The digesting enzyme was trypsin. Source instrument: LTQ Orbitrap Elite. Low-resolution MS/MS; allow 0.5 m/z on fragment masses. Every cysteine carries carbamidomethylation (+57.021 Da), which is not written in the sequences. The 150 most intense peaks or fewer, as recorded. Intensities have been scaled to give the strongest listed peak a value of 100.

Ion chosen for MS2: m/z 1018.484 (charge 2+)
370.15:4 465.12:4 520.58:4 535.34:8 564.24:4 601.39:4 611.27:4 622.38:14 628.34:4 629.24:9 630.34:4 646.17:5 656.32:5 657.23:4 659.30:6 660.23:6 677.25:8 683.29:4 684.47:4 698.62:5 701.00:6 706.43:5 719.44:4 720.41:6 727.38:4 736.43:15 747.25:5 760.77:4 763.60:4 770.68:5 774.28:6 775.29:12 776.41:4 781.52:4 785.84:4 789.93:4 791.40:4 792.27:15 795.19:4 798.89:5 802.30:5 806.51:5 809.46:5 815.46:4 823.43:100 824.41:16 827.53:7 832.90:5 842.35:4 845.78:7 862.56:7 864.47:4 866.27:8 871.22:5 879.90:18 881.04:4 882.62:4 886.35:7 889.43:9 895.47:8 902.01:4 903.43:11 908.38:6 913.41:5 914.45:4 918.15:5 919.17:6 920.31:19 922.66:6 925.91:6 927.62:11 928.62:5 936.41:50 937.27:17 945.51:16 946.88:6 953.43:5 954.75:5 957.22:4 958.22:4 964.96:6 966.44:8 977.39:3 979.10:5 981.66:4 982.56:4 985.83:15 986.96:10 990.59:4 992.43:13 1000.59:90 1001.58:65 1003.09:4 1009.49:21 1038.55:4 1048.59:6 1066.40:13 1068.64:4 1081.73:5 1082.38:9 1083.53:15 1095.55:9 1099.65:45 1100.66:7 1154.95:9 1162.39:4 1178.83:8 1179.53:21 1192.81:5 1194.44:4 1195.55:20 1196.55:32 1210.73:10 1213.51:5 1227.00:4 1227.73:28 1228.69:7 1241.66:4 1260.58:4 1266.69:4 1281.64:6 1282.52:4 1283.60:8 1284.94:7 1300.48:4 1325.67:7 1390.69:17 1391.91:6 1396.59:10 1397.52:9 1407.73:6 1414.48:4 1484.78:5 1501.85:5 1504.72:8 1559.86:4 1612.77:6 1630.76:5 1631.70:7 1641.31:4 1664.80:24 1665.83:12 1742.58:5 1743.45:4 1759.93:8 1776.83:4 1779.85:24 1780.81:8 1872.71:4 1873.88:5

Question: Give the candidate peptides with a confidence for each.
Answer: QKDCNYQYISNSFQIK
Confidence: 99%

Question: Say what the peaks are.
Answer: 535.34 = y4, 622.38 = y5, 628.34 = b5-H2O, 629.24 = b5-NH3, 630.34 = b5-NH3+i, 719.44 = y6-NH3, 736.43 = y6, 791.40 = b6-H2O, 792.27 = b6-NH3, 806.51 = y7-NH3, 809.46 = b6, 823.43 = y7, 824.41 = y7+i, 920.31 = b7-NH3, 936.41 = y8, 937.27 = y8+i, 945.51 = b15(2+) or y15-H2O(2+), 1009.49 = p-H2O(2+), 1082.38 = b8-H2O, 1083.53 = b8-NH3, 1099.65 = y9, 1100.66 = y9+i, 1195.55 = b9-H2O, 1196.55 = b9-NH3, 1210.73 = y10-NH3, 1213.51 = b9, 1227.73 = y10, 1228.69 = y10+i, 1283.60 = b10-NH3, 1390.69 = y11, 1396.59 = b11-H2O, 1397.52 = b11-H2O+i, 1504.72 = y12, 1630.76 = b13-H2O, 1631.70 = b13-NH3, 1664.80 = y13, 1665.83 = y13+i, 1776.83 = b14, 1779.85 = y14, 1780.81 = y14+i

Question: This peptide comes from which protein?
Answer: MAC-inhibitory protein (A0A8C0P373), residues 84 to 99; the same sequence is also encoded elsewhere (other genes: 2).